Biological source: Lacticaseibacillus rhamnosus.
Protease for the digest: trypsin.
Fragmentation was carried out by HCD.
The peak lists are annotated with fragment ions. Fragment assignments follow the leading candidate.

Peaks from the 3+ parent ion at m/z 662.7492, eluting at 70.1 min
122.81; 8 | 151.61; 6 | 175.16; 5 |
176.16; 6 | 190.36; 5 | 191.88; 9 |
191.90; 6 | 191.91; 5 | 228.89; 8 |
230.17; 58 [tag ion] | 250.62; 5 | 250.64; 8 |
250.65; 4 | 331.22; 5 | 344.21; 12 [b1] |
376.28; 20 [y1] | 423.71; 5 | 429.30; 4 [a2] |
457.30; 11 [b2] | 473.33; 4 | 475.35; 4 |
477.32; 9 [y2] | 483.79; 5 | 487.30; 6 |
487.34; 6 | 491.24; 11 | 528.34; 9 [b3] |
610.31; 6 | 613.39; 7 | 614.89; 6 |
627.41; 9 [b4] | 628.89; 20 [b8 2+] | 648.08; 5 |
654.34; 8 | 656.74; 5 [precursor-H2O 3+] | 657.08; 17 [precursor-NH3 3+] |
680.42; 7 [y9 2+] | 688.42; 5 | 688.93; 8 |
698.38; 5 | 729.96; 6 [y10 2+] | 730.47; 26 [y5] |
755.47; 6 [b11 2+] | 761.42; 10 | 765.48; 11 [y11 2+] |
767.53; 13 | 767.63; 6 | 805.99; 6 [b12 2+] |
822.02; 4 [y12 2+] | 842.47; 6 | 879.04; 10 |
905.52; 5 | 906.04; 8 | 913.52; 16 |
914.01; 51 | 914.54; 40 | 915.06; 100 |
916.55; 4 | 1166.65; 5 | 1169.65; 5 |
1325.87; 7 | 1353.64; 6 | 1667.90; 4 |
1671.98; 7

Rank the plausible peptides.
  (+229.16)-NIAVTGNK(+229.16)PGVTK(+229.16): firm, 99%

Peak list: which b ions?
b1, b2, b3, b4, b8, b11 and b12.

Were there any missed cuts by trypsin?
Missed cleavages: none.